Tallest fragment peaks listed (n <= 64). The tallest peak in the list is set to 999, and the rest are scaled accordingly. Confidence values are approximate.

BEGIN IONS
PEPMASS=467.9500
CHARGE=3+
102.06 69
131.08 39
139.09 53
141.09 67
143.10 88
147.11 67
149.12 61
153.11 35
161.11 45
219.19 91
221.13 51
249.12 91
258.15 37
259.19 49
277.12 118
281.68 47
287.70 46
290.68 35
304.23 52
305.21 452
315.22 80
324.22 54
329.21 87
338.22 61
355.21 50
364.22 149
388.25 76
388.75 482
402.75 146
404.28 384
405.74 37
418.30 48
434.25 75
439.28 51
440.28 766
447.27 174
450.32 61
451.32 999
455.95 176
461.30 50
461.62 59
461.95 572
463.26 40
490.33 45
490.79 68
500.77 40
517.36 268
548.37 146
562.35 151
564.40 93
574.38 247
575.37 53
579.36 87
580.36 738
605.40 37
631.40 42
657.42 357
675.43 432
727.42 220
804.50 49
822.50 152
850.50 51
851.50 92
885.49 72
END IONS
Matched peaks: y1 +K(+304.21) at 451.32; y2 +E at 580.36; y2^2+ at 290.68; y3 +F at 727.42; y3^2+ at 364.22; y5 +GT at 885.49; b1 +(+304.21)-V at 404.28; b2 +L at 517.36; b3 +G at 574.38; b4 +T at 675.43; b5 +F at 822.50; y2-H2O at 562.35; y2-H2O^2+ at 281.68; y3-H2O^2+ at 355.21; y4-H2O^2+ at 405.74; y5-H2O^2+ at 434.25; y6-H2O^2+ at 490.79; b4-H2O at 657.42; b5-H2O at 804.50; p-H2O^3+ at 461.95; TF-CO internal at 221.13; TF internal at 249.12; FE internal at 277.12; imm(E) at 102.06; whole tag at 305.21
Peptide candidates:
#1 (+304.21)-VLGTFEK(+304.21) - fairly high
Mass error: -14.7 ppm | Protein's organism: Phaeodactylum tricornutum | Order not fixed by the main ion series: none

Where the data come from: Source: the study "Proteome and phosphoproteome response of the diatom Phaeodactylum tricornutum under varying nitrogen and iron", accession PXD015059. The sample under study is from Phaeodactylum tricornutum. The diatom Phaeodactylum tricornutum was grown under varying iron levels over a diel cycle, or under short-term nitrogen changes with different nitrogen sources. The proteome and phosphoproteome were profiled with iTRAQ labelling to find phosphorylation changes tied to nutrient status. Recorded for this sample: material: cells. The peptides result from digestion with trypsin. Instrument used: LTQ Orbitrap Velos.